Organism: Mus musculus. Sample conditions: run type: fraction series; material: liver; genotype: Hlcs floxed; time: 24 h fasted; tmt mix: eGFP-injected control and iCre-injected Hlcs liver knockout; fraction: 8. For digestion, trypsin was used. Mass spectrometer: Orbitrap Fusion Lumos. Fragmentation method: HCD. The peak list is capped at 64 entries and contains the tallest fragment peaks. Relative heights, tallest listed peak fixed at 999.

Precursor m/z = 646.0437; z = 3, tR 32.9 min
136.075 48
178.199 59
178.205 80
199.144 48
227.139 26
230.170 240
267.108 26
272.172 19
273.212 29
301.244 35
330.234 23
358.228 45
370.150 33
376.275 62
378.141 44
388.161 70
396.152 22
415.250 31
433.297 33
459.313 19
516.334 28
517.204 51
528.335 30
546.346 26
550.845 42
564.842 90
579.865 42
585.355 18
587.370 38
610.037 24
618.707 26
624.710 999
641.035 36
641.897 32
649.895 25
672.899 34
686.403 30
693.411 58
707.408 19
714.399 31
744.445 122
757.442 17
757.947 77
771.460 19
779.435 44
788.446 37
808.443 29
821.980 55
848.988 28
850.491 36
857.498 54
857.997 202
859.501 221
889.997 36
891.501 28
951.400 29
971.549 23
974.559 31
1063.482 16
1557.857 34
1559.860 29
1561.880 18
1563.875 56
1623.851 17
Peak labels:
m/z 376.28: y1
m/z 808.44: y5
m/z 358.23: b1
m/z 415.25: b2
m/z 528.34: b3
m/z 585.36: b4
m/z 714.40: b5
m/z 564.84: b7(2+)
m/z 707.41: b10(2+)
m/z 459.31: y2-64
m/z 546.35: y3-64
m/z 744.45: y5-64
m/z 330.23: a1
m/z 686.40: a5
m/z 624.71: precursor-64(3+)
m/z 230.17: tag ion
Hits:
#1 [+229.1629]-QGLGEGK[+229.1629]PTSM[+15.9949]K[+229.1629], 0.90
Monoisotopic mass: 1935.1068 Da
Precursor error: +1.3 ppm
Share of listed intensity explained: 46%
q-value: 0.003
Measured neutral mass: 1935.109 Da
Residues the ladder does not order: G6-K7, P8-S10